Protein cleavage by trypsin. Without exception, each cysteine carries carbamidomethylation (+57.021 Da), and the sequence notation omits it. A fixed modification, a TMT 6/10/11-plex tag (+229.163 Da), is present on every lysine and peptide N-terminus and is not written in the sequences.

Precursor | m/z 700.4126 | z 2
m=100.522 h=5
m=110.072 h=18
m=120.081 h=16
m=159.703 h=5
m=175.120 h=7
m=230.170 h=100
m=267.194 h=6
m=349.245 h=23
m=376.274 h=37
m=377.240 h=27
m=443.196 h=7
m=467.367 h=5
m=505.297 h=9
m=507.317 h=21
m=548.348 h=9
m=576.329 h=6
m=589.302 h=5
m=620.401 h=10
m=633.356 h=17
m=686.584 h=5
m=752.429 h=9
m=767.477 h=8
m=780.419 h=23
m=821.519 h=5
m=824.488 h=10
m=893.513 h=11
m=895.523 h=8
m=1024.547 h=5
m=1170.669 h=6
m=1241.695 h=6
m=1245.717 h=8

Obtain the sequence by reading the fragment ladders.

At charge 2+, a precursor m/z of 700.4126 gives a neutral mass of 1398.811 Da.

With water plus a proton (19.018) as the starting point, the y ladder from the C-terminus reads:
y1 376.274: +357.256 = K(+229.16)
y2 507.317: +131.043 = M
y3 620.401: +113.084 = L/I
y4 767.477: +147.076 = F
y5 824.488: +57.011 = G
y6 895.523: +71.035 = A
Remainder from the last y ion to MH+: 504.29 = maybe F + Q, after taking off the terminal +229.16; order not shown

b ladder, starting at 1.007 for a proton, read from the N-terminus:
b1 377.240: +376.233 = F with the terminal +229.16
b2 505.297: +128.057 = Q
b3 576.329: +71.032 = A
b4 633.356: +57.027 = G
b5 780.419: +147.063 = F
b6 893.513: +113.094 = L/I
b7 1024.547: +131.034 = M
(MH+ - H2O) less the final b ion: 357.26 = K(+229.16)

The peptide that matches is FQAGFLMK, with a calculated mass of 1398.810 Da. The steps do not tell L from I, so the letters chosen there are not shown by the ladders.

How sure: near certain
Assigned peaks: y1 (376.274), y2 (507.317), y3 (620.401), y4 (767.477), y5 (824.488), y6 (895.523), b1 (377.240), b2 (505.297), b3 (576.329), b4 (633.356), b5 (780.419), b6 (893.513), b7 (1024.547), a1 (349.245), a3 (548.348), a5 (752.429), imm(F) (120.081), intact tag (230.170)